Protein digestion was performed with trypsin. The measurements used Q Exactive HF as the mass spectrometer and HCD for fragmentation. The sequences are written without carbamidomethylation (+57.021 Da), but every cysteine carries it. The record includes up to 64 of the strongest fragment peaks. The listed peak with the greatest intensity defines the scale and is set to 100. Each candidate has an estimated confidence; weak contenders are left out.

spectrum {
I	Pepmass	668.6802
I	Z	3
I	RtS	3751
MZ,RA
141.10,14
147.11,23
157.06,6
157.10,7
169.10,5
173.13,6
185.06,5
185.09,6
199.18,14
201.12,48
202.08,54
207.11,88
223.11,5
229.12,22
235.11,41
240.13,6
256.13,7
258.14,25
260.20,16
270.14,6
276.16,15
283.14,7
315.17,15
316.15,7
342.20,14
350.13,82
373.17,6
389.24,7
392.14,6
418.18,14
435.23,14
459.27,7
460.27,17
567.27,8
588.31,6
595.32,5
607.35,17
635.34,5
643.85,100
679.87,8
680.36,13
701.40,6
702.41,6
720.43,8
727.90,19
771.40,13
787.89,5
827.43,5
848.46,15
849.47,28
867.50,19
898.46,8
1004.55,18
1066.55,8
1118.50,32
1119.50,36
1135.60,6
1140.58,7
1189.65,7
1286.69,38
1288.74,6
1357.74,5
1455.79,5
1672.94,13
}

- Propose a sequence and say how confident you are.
  YADISPAPGQHFIFALEK (prob. 0.99)

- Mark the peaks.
  141.10 internal PA-CO, 147.11 y1, 157.10 internal SP-CO, 169.10 internal PA, 185.09 internal SP, 207.11 a2, 229.12 internal DI, 235.11 b2, 256.13 internal SPA, 258.14 y2-H2O, 276.16 y2, 283.14 internal PGQ, 350.13 b3, 389.24 y3, 460.27 y4, 567.27 internal PGQHF, 595.32 y10++, 607.35 y5, 635.34 y11-NH3++, 643.85 y11++, 720.43 y6, 727.90 y13++, 771.40 y14++, 867.50 y7, 1004.55 y8, 1189.65 y10, 1286.69 y11, 1357.74 y12
Apparently also in the isolation window: LSDGLFLEVANR [z=2] - 201.12 b2, 316.15 b3, 373.17 b4, 459.27 y4, 588.31 y5, 701.40 y6, 848.46 y7